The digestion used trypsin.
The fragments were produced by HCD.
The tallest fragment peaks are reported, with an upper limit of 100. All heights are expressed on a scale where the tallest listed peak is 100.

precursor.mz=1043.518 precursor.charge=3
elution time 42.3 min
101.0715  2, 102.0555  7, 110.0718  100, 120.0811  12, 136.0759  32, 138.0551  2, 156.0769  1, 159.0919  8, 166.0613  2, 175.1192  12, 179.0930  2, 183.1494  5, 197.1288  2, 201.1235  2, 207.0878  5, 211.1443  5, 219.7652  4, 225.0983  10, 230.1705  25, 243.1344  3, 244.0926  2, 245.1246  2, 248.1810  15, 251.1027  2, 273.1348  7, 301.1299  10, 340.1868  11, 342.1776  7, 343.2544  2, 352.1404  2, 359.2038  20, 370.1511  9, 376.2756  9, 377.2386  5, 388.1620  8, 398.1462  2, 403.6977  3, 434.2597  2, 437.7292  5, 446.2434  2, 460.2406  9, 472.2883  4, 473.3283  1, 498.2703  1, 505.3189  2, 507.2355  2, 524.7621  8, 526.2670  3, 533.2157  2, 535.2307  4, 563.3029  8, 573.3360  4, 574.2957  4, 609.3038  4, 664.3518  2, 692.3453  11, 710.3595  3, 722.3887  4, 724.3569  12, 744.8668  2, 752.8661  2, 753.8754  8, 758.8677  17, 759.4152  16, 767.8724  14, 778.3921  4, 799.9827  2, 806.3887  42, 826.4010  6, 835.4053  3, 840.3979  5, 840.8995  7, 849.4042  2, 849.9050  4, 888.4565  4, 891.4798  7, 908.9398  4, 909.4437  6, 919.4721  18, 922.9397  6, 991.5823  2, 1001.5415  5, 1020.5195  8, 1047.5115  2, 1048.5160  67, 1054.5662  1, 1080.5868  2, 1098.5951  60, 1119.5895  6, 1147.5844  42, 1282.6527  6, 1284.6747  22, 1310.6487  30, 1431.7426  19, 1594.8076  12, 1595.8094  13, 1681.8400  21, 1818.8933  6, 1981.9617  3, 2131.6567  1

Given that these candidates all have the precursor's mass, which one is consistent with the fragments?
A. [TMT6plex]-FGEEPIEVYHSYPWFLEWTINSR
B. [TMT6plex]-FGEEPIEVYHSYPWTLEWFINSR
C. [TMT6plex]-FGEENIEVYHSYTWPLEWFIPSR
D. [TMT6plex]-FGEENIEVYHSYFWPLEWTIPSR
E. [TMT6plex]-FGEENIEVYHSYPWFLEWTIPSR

Which one? D, [TMT6plex]-FGEENIEVYHSYFWPLEWTIPSR. Looking at matched b and y ions, we get 8 for A, 8 for B, 20 for C, 27 for D and 24 for E.

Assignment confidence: near certain, 99%
Peak annotations:
110.0718,imm. H
1048.5160,b_7
1098.5951,y_9
806.3887,b_5
1147.5844,b_8
136.0759,imm. Y
1310.6487,b_9
230.1705,tag ion
1284.6747,y_10
1681.8400,y_13
359.2038,y_3
1431.7426,y_11
919.4721,b_6
758.8677,b_11-H2O 2+
759.4152,y_6
767.8724,b_11 2+
1595.8094,y_12 iso1
724.3569,b_10 2+
175.1192,y_1
120.0811,imm. F
1594.8076,y_12
692.3453,b_4
340.1868,internal PLE
225.0983,internal HS
301.1299,internal YH
370.1511,internal YHS-H2O
159.0919,imm. W
1020.5195,a_7
388.1620,internal YHS
563.3029,b_3
102.0555,imm. E
342.1776,y_3-NH3
891.4798,a_6
273.1348,internal YH-CO
840.8995,b_12-H2O 2+ iso1
1818.8933,y_14
1282.6527,a_9
922.9397,b_13 2+
1119.5895,a_8
207.0878,internal HS-H2O
183.1494,internal PL-CO
1001.5415,y_8
377.2386,b_1
840.3979,b_12-H2O 2+
211.1443,internal PL
888.4565,y_7
573.3360,y_5
472.2883,y_4
778.3921,a_5
535.2307,internal HSYF
526.2670,internal WPLE
243.1344,internal IE
1981.9617,y_15
245.1246,y_2-NH3
664.3518,a_4
244.0926,internal EN
849.4042,b_12 2+
1080.5868,y_9-H2O
434.2597,b_2
251.1027,internal SY
498.2703,internal WTIP